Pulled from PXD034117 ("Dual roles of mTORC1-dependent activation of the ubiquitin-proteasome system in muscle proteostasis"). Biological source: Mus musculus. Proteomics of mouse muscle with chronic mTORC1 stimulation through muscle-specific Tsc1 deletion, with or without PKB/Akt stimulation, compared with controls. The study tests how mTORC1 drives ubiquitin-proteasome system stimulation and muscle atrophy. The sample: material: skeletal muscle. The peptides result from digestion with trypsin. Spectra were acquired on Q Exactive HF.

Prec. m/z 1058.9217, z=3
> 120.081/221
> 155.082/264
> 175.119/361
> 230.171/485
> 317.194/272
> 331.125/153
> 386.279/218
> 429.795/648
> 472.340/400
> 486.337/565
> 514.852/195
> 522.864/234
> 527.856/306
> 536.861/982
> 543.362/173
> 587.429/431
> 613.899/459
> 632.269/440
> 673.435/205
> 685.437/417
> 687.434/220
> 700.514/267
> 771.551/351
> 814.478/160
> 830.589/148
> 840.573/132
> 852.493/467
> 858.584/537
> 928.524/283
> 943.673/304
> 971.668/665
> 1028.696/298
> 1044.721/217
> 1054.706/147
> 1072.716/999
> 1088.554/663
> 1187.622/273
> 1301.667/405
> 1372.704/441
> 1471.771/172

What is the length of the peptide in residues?
Peptide length = 27 residues.

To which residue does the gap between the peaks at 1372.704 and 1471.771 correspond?
The two peaks differ by 99.067; this matches valine (V), residue mass 99.068.

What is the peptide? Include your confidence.
(tmt)-K(tmt)LASLTPGFSGADVANVC(cam)NEAALIAAR
Reliability: secure, 99%
Runners-up: -

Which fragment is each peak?
b6 at 1072.716 | b6^2+ at 536.861 | b5 at 971.668 | y10 at 1088.554 | b4^2+ at 429.795 | b5^2+ at 486.337 | b4 at 858.584 | tag ion at 230.171 | b13^2+ at 852.493 | b8^2+ at 613.899 | y13 at 1372.704 | b1 at 587.429 | y7 at 685.437 | y12 at 1301.667 | y1 at 175.119 | b3 at 771.551 | b6-H2O^2+ at 527.856 | a5 at 943.673 | y9 at 928.524 | y11 at 1187.622 | y3 at 317.194 | b2 at 700.514 | internal PG at 155.082 | imm F at 120.081 | b9^2+ at 687.434 | b3^2+ at 386.279 | a6 at 1044.721 | y5 at 543.362 | y14 at 1471.771 | y8 at 814.478 | internal SGAD at 331.125 | a4 at 830.589 | b6-H2O at 1054.706 | b4-H2O at 840.573

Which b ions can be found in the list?
b1, b2, b3, b4, b5, b6, b8, b9 and b13.

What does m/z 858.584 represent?
Ion: b4. m/z: 858.584. Corresponds to the first 4 residues (KLAS), charge 1+.

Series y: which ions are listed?
y1, y3, y5, y7, y8, y9, y10, y11, y12, y13 and y14.

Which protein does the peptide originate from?
Mitochondrial inner membrane m-AAA protease component AFG3L2 (Afg3l2, Q8JZQ2), residues 507 to 533.